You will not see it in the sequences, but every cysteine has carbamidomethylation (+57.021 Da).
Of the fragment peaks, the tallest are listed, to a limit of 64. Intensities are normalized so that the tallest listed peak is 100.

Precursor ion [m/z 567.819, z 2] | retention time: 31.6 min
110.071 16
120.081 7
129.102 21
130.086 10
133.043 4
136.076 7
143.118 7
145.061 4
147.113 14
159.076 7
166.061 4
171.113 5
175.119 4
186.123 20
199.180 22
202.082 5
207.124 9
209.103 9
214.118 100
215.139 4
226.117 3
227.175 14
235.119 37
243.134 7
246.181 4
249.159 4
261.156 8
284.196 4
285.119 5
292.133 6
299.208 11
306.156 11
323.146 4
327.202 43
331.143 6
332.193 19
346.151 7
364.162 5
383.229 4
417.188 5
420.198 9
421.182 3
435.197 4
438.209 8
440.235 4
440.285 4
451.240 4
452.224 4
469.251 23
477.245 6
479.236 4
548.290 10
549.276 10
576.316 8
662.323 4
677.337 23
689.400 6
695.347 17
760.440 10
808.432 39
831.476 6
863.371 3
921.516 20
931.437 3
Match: [Carbamyl]-GLLLEPHANK (firm, 99%)
Mods: carbamylation on the N-terminus | Calculated monoisotopic mass: 1133.6193 Da | Explained intensity: 77% | Backbone bonds with an ion: 7 of 9 | Protein match: Phospholipid-transporting ATPase ABCA3 (ABCA3, Q99758) | Protein positions: 1501-1510 | Taxon: Homo sapiens | Observed mass: 1133.623 Da | Residues whose order the peaks leave open: G1-L2, E5-P6
Peak labels: 110.071 H immonium | 129.102 y1-H2O | 130.086 y1-NH3 | 147.113 y1 | 186.123 a2 | 199.180 internal LL-CO | 207.124 internal PH-CO | 209.103 internal HA | 214.118 b2 | 215.139 internal LE-CO | 227.175 internal LL | 235.119 internal PH | 243.134 internal LE | 261.156 y2 | 299.208 a3 | 306.156 internal PHA | 323.146 internal HAN | 327.202 b3 | 332.193 y3 | 346.151 internal EPH-H2O | 364.162 internal EPH | 420.198 internal PHAN | 435.197 internal EPHA | 440.285 b4 | 451.240 y4-H2O | 452.224 y4-NH3 | 469.251 y4 | 477.245 internal LEPH | 549.276 y5-NH3 | 677.337 y6-H2O | 695.347 y6 | 808.432 y7 | 921.516 y8

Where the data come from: Sampled organism(s): Homo sapiens. Protease used: trypsin. Fragmentation method: HCD.